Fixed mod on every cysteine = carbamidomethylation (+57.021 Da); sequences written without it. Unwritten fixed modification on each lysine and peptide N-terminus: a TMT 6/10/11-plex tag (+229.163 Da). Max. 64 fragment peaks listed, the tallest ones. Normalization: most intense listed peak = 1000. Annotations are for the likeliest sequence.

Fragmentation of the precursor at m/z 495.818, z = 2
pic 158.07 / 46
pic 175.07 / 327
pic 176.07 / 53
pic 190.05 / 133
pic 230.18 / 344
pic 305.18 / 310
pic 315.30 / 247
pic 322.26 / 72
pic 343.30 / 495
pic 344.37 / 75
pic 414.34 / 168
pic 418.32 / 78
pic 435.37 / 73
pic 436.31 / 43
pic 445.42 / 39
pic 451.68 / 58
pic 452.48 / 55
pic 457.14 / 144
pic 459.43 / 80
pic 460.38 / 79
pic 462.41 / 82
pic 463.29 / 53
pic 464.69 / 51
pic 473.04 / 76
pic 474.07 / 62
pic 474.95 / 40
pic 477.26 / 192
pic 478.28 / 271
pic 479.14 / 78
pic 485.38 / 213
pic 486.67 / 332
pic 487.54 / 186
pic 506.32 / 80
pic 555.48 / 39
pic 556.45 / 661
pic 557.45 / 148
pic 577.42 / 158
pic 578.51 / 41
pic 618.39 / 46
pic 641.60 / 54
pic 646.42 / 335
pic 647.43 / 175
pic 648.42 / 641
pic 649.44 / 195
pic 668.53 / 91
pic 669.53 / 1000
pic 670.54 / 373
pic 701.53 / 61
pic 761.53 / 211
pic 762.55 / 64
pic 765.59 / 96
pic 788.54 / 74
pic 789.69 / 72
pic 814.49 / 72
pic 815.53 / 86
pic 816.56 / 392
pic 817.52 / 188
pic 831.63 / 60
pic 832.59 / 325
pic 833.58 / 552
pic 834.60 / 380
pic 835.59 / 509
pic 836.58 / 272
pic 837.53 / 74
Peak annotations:
y_1-NH3 158.07
y_1 175.07
a_1 315.30
y_2 322.26
b_1 343.30
b_2 414.34
y_3-NH3 418.32
y_3 435.37
b_3 485.38
prec-H2O++ 486.67
y_4 506.32
b_4 556.45
b_4 13C 557.45
y_5 577.42
y_5 13C 578.51
y_6 648.42
y_6 13C 649.44
b_5 669.53
b_5 13C 670.54
a_6 788.54
b_6 816.56
b_6 13C 817.52
Match: LAAALFR
Match probability: 99%
Formula: C44[13C]4H80N11[15N]O10
Theoretical neutral mass: 989.6225 Da
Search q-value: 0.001
Taxon: Synechococcus elongatus
Residues whose order the peaks leave open: none

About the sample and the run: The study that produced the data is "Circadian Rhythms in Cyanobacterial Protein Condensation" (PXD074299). The sample was sourced from Synechococcus elongatus PCC 7942 = FACHB-805. Conditions of this sample: strain: PCC 7942; time: dusk; extract: soluble supernatant fraction. The sample was digested using trypsin. Measured on Orbitrap Fusion Lumos (CID). MS2 resolution: low (0.5 m/z tolerance).